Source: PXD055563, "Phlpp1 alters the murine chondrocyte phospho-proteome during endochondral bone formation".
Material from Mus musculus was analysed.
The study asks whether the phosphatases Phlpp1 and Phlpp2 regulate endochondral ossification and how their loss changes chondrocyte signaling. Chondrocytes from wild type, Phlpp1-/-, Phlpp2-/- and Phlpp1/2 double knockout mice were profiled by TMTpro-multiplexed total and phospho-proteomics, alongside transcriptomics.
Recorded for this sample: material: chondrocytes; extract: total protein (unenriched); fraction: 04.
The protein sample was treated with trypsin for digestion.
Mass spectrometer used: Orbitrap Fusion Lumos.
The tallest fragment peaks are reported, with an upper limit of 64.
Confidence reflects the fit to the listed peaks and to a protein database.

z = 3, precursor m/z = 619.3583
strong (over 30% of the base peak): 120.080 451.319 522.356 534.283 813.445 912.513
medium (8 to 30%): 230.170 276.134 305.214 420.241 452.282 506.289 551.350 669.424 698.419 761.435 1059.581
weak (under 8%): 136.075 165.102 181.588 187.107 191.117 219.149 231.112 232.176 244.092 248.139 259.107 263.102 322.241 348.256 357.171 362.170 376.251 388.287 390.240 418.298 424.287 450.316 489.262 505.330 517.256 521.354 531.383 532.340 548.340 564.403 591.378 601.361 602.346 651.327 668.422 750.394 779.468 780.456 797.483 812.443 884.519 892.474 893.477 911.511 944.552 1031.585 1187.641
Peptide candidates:
* (+304.21)-FVFDVFQFAK(+304.21) [0.99]
Modified residues: a TMTpro tag on the N-terminus and a TMTpro tag on K10; Molecular formula: C80[13C]14H136N14[15N]4O20; Calculated monoisotopic mass: 1855.0529 Da; Error: +0.1 ppm; Share of listed intensity explained: 66%; Cleavages seen: 9 of 9; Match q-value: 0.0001; Protein: UDP-N-acetylhexosamine pyrophosphorylase-like protein 1 (Uap1l1, Q3TW96); Taxon: Mus musculus; Order not shown by the fragments: none
Peaks accounted for:
- 451.319: y1
- 522.356: y2
- 669.424: y3
- 797.483: y4
- 944.552: y5
- 452.282: b1
- 551.350: b2
- 698.419: b3
- 813.445: b4
- 912.513: b5
- 1059.581: b6
- 1187.641: b7
- 505.330: y2-NH3
- 779.468: y4-H2O
- 780.456: y4-NH3
- 424.287: a1
- 884.519: a5
- 1031.585: a6
- 248.139: int(FQ-CO)
- 263.102: int(FD)
- 276.134: int(FQ)
- 362.170: int(VFD)
- 120.080: imm(F)
- 305.214: whole tag